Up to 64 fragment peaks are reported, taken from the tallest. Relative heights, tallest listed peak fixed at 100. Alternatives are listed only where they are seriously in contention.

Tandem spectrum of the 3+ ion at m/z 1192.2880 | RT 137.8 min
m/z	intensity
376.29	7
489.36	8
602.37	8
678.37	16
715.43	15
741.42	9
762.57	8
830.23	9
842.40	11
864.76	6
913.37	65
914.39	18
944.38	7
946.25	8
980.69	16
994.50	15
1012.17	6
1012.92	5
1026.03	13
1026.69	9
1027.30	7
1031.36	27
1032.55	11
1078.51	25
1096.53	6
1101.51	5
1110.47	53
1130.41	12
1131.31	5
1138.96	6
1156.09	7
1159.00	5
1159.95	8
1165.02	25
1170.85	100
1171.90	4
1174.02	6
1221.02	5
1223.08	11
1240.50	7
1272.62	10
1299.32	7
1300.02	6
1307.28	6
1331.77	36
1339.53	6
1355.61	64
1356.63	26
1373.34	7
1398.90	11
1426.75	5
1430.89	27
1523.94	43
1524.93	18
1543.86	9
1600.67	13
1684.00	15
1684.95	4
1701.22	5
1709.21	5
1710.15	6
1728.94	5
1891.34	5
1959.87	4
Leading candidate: (tmt)-RLLEGDGGPNTGGM(ox)GAYC(cam)PAPQVSNDLLLK(tmt), 0.99
PTMs: a TMT 6/10/11-plex tag on the N-terminus, oxidation on M14, carbamidomethylation on C18 and a TMT 6/10/11-plex tag on K30 | Elemental formula: C148[13C]8H254N40[15N]2O49S2 | Mass error: +2.7 ppm | Bond coverage: 19 of 29 | Source protein: Trifunctional purine biosynthetic protein adenosine-3 (GART, P22102) | Residues: 220-249 | Order taken from the database: R1-E4, G5-D6, P9-T11, G12-M14, G15-A16
Labelled peaks:
913.37 → b6
1355.61 → y10
1110.47 → b20^2
1523.94 → y12
1331.77 → y24^2
1031.36 → y7
1430.89 → b26^2
1356.63 → y10 isotope
914.39 → b6 isotope
1524.93 → y12 isotope
678.37 → y10^2
715.43 → y4
1684.00 → y13
1600.67 → b14
1130.41 → y8
842.40 → y13^2
1223.08 → b22^2
1032.55 → y7 isotope
1272.62 → b23^2
1026.69 → b18^2
741.42 → b4
1543.86 → b28^2
830.23 → y5
1159.95 → y20-H2O^2
946.25 → b17^2
489.36 → y2
602.37 → y3
762.57 → y12^2
1373.34 → b25^2
1240.50 → y9-H2O
1027.30 → b8
944.38 → y6
376.29 → y1
864.76 → b16^2
1096.53 → a9
1339.53 → b11
1728.94 → b16
1159.00 → b21^2
1101.51 → b20-H2O^2
1426.75 → y11
1131.31 → y8 isotope
1684.95 → y13 isotope

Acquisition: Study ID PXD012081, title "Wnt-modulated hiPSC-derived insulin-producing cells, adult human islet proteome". organism=Homo sapiens. Experimental condition: run type: fraction series; material: hiPSC-derived pancreatic endocrine cells and adult pancreatic islets (mixed in TMT pool); extract: basic pH reversed-phase peptide fraction. Protease for the digest: trypsin. Instrument: Orbitrap Fusion (fragmentation by CID). Fragment m/z values are accurate only to about 0.5.